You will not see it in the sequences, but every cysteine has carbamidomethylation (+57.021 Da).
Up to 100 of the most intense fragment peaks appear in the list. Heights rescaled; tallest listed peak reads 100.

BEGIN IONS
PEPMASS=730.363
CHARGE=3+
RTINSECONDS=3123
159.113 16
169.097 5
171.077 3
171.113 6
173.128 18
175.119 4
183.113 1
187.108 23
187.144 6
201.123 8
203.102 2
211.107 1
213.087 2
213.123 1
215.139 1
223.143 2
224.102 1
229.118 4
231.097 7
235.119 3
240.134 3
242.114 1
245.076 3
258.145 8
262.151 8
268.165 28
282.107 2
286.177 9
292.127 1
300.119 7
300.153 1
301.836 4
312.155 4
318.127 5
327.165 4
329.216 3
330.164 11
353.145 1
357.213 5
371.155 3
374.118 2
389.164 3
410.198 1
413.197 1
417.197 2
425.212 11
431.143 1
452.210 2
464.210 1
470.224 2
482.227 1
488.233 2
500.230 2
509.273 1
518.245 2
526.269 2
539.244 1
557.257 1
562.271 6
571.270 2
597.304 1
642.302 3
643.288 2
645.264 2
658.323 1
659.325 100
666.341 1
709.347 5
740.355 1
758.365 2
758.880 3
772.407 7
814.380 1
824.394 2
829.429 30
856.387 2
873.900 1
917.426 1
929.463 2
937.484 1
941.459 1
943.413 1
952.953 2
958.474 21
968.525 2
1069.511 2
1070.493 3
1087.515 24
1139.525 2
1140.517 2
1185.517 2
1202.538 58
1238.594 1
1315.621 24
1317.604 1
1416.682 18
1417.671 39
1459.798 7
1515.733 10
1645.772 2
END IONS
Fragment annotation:
159.113,a2
169.097,b2-18
171.113,int(VA)
173.128,int(VT-28)
175.119,y1
183.113,int(VT-18)
187.108,b2
187.144,int(TI-28)
201.123,int(VT)
203.102,int(TE-28)
211.107,int(EV-18)
213.087,int(TE-18)
215.139,int(TI)
229.118,int(EV)
231.097,int(TE)
235.119,int(PH)
240.134,int(SVA-18)
245.076,int(DE)
258.145,int(SVA)
262.151,y2
268.165,b3-18
286.177,b3
300.119,int(STE-18)
300.153,int(EGL)
318.127,int(STE)
329.216,a4
330.164,y5^2
357.213,b4
374.118,int(DEE)
389.164,int(ASTE)
417.197,int(STEV)
425.212,y3
431.143,int(DEEG)
562.271,y4
642.302,y5-17
658.323,y11^2
659.325,y5
758.365,y13^2
772.407,y6
814.380,y14-17^2
829.429,y7
941.459,y8-17
958.474,y8
1069.511,y9-18
1070.493,y9-17
1087.515,y9
1185.517,y10-17
1202.538,y10
1315.621,y11
1416.682,y12
1417.671,b14
1515.733,y13
Top candidate: VSVASTEVTIDEEGLPHYSR - 99%
Mods: none; Calculated monoisotopic mass: 2188.0648 Da; Matched intensity: 86%; Protein: tyrosinase (SMACR_01459, A0A8S8ZTB1); Protein positions: 703-722; Neutral mass: 2188.067 Da

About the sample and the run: The sample under study is from Sordaria macrospora. Sample details: strain: R19027 (wild type); genotype: wild type; genome: PRJNA391581; material: mycelium; time: 7 days; medium: BMM liquid medium; method: trypsin digestion, pH 8. Digest: trypsin.